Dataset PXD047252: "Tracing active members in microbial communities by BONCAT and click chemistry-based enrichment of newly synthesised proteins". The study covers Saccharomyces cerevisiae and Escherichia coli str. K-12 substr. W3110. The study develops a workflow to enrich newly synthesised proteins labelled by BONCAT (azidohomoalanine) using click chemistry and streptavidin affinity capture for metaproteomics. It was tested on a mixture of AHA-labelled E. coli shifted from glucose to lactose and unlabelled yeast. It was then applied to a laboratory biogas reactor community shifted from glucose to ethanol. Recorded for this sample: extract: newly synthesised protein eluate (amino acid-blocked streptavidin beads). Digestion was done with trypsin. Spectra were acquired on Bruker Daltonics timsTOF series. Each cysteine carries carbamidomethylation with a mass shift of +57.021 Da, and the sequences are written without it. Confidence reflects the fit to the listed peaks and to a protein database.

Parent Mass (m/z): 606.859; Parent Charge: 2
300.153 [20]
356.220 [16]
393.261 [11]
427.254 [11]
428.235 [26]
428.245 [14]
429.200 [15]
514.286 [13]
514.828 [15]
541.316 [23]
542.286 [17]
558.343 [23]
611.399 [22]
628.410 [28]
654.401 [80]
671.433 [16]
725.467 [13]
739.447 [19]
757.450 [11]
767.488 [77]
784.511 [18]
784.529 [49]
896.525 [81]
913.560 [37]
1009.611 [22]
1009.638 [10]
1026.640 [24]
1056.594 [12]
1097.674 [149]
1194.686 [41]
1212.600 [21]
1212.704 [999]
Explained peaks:
558.343,y4
671.433,y5
784.511,y6
913.560,y7
1026.640,y8
1097.674,y9
300.153,b3
429.200,b4
542.286,b5
427.254,y3-H2O
428.235,y3-NH3
541.316,y4-NH3
654.401,y5-NH3
767.488,y6-NH3
896.525,y7-NH3
1009.611,y8-NH3
514.286,a5
1212.704,parent
356.220,internal LEL
First choice: DALELLINRR
Probability correct: 0.99
Molecular formula: C52H93N17O16 | Calculated monoisotopic mass: 1211.6986 Da | Backbone bonds with an ion: 6 of 9 | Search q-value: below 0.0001 | Protein's organism: Escherichia coli